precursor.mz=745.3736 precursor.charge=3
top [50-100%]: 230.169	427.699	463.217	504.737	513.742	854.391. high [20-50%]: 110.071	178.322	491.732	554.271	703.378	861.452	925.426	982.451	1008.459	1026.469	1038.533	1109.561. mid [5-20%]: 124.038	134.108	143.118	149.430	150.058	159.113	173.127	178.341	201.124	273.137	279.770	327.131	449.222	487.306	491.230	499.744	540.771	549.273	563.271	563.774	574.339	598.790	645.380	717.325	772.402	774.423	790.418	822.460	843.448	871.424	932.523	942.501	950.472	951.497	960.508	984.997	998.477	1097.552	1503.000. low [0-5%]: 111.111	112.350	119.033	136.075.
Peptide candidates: {"HYRGPAGDATVASEK[+229.1629]ESVM": "90%"}
Elemental formula: C92[13C]4H153N26[15N]O32S | Mass error: -0.5 ppm | Intensity explained: 68% | Backbone bonds with an ion: 8 of 18 | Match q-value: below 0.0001 | Source protein: Neutral amino acid transporter B(0) (SLC1A5, Q15758) | Organism: Homo sapiens | Observed mass: 2233.099 Da
Marked peaks:
b(8)++: 427.699
b(10)-H2O++: 504.737
b(10)++: 513.742
whole tag: 230.169
b(8): 854.391
b(9)++: 463.217
b(10)-H2O: 1008.459
y(8): 1109.561
Imm-H: 110.071
y(7): 1038.533
int. SEK[+229.1629]E: 703.378
b(9): 925.426
b(10): 1026.469
b(11)-H2O++: 554.271
int. EK[+229.1629]: 487.306
y(5): 822.460
int. SEK[+229.1629]: 574.339
b(17)-NH3++: 984.997
int. TV-CO: 173.127
int. ASEK[+229.1629]: 645.380
y(6): 951.497
a(10): 998.477
b(11)++ M+1: 563.774
b(12)++: 598.790
b(11)++: 563.271
y(1): 150.058
a(2): 273.137
int. TV: 201.124
Imm-Y: 136.075

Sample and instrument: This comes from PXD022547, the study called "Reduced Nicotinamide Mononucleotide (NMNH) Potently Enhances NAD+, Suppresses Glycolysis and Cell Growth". Origin (species): Homo sapiens. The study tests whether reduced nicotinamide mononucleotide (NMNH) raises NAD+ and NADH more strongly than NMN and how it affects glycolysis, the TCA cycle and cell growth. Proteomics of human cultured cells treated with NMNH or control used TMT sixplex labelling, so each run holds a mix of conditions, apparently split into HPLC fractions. The sample: material: cultured cells. Cleavage enzyme: trypsin. Fragmentation by HCD; spectra measured on Orbitrap Fusion Lumos.